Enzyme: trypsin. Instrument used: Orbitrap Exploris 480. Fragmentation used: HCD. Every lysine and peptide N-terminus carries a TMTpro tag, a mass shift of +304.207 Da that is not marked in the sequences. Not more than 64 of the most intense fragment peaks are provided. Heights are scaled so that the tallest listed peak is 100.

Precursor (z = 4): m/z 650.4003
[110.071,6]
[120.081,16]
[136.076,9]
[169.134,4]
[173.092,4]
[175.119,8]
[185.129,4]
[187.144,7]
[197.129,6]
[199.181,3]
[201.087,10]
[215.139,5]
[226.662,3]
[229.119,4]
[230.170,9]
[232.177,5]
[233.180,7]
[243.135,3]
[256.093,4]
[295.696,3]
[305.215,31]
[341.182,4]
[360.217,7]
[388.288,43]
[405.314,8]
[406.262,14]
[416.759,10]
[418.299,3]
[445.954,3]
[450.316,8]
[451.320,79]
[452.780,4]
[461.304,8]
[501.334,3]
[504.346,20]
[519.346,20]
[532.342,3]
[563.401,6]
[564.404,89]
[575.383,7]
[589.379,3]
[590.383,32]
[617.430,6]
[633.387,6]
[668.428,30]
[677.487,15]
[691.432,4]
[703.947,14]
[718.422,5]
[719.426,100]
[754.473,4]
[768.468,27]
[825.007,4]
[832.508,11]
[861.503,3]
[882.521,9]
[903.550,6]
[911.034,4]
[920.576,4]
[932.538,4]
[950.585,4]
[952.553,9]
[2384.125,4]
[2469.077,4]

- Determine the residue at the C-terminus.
  Lysine, i.e. K.

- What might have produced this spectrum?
  TLAEIAKAELDGTILK
Confidence: 0.99
Could also be: none in contention

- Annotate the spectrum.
  719.426 → b4
564.404 → y2
451.320 → y1
590.383 → b3
305.215 → whole tag
668.428 → b7^2
768.468 → b9^2
504.346 → internal AK
519.346 → b2
677.487 → y3
703.947 → b8^2
406.262 → b1
832.508 → b5
201.087 → internal AE
882.521 → b11^2
952.553 → b13-H2O^2
187.144 → internal TI-CO
575.383 → internal AKA
617.430 → internal IAK
197.129 → internal TI-H2O
633.387 → internal KAE
903.550 → b6
215.139 → internal TI
691.432 → a4
825.007 → b10^2
950.585 → y6
173.092 → internal AE-CO
911.034 → b12^2
229.119 → internal LD
185.129 → internal LA
243.135 → internal EI
532.342 → y7^2
501.334 → b2-H2O

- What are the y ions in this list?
  y1, y2, y3, y6 and y7.

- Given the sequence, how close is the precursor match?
  The calculated m/z is 650.4029, so the error is -4.0 ppm.